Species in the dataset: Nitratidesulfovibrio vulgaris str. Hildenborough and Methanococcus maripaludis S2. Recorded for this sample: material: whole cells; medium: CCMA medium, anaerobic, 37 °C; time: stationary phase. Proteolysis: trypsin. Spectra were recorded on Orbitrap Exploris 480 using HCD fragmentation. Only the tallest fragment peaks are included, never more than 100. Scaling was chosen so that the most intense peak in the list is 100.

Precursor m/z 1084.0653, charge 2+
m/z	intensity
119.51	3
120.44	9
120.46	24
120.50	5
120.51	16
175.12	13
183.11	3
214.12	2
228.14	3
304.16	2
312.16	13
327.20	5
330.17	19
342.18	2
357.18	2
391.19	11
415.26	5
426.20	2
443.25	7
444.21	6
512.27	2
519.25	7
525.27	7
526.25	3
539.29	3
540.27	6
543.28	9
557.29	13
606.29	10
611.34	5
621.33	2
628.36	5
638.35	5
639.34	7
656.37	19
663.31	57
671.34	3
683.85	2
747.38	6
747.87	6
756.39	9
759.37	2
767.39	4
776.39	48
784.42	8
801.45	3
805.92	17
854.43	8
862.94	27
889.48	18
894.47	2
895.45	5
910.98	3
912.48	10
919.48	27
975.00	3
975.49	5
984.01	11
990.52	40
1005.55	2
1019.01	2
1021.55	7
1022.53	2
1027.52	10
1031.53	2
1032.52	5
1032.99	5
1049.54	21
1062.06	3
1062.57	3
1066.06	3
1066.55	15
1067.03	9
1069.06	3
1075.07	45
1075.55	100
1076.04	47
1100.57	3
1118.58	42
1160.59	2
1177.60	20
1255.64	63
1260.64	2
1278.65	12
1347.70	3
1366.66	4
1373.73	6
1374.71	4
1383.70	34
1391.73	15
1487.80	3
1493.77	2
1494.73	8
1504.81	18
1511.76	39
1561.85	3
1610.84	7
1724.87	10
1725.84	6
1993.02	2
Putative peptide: LSEINVQQHQTILGSQSER - 99%
Chemical formula: C90H151N29O33; Monoisotopic mass: 2166.1029 Da; Matched intensity: 80%; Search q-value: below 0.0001; Protein: Type I secretion outer membrane protein, TolC family (DVU_1013, Q72DB6); Residues: 167-185; Protein's organism: Nitratidesulfovibrio vulgaris; Neutral mass: 2166.116 Da
Explained peaks: 1075.55 parent-NH3++, 1255.64 y11+, 663.31 y6+, 776.39 y7+, 1118.58 y10+, 990.52 y9+, 1511.76 y13+, 1383.70 y12+, 862.94 y15++, 919.48 y16++, 1049.54 b9+, 1177.60 b10+, 656.37 b6+, 330.17 b3+, 889.48 y8+, 1504.81 b13+, 805.92 y14++, 1391.73 b12+, 175.12 y1+, 312.16 b3-H2O+, 557.29 b5+, 1278.65 b11+, 984.01 y17++, 391.19 y3+, 606.29 y5+, 1027.52 y18++, 1724.87 y15+, 912.48 b8+, 756.39 y13++, 1494.73 y13-NH3+, 854.43 y15-NH3++, 784.42 b7+, 519.25 y4+, 1021.55 a9+, 639.34 b6-NH3+, 443.25 b4+, 1610.84 y14+, 1373.73 b12-H2O+, 747.87 y13-NH3++, 747.38 y13-H2O++, 540.27 b5-NH3+, 444.21 int SEIN, 628.36 a6+, 415.26 a4+, 895.45 b8-NH3+, 1032.52 b9-NH3+, 327.20 int INV, 975.49 y17-NH3++, 638.35 b6-H2O+, 1366.66 y12-NH3+, 1374.71 b12-NH3+, 767.39 b7-NH3+, 539.29 b5-H2O+, 1561.85 b14+, 1100.57 y10-H2O+, 975.00 y17-H2O++, 1487.80 b13-NH3+, 228.14 int IN, 183.11 b2-H2O+, 759.37 y7-NH3+, 1493.77 y13-H2O+, 1260.64 b11-H2O+, 304.16 y2+, 683.85 y12-NH3++, 214.12 int NV, 342.18 int NVQ, 1160.59 b10-NH3+, 357.18 int EIN, 1019.01 y18-NH3++, 1993.02 b18+, 1031.53 b9-H2O+, 894.47 b8-H2O+